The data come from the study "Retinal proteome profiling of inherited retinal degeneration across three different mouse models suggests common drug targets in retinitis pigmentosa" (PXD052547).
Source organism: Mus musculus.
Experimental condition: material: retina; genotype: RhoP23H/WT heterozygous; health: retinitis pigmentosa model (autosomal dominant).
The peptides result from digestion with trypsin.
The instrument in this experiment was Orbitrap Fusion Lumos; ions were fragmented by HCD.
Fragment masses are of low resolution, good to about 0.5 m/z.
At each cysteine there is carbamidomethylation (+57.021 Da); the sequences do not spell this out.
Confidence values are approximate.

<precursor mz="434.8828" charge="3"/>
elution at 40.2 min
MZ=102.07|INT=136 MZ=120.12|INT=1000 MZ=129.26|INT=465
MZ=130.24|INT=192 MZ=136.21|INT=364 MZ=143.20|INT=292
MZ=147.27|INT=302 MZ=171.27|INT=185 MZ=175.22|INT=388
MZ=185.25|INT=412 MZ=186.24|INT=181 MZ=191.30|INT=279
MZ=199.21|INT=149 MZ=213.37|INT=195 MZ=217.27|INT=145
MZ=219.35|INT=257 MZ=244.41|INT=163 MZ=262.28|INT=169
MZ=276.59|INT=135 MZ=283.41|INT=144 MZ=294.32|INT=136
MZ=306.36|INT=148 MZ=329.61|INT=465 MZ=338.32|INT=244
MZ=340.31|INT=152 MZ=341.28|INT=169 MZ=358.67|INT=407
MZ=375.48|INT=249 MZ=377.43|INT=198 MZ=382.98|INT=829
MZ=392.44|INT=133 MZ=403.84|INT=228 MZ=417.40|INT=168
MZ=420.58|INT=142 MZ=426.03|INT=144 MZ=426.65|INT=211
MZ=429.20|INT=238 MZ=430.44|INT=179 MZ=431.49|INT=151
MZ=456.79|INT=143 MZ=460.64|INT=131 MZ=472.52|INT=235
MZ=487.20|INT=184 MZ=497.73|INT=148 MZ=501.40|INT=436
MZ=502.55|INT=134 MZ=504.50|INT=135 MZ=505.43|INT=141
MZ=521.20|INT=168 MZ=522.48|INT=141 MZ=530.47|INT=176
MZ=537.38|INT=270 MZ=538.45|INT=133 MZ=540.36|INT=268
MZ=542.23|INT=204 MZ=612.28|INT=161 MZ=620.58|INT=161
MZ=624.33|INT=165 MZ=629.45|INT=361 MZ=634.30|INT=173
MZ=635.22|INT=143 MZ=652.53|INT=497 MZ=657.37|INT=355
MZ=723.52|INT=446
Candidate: EEAEKDGGPKSR
Confidence: tentative
Alternative assignments: DYEKVYQTEK (speculative)
More than one sequence is compatible with the scan.
Neutral mass: 1301.627 Da
Annotated peaks under the best match:
102.07  a(1)
175.22  y(1)
262.28  y(2)
294.32  b(5)²⁺
358.67  y(7)²⁺
429.20  prec-H2O³⁺
487.20  y(4) or y(9)²⁺
521.20  b(10)²⁺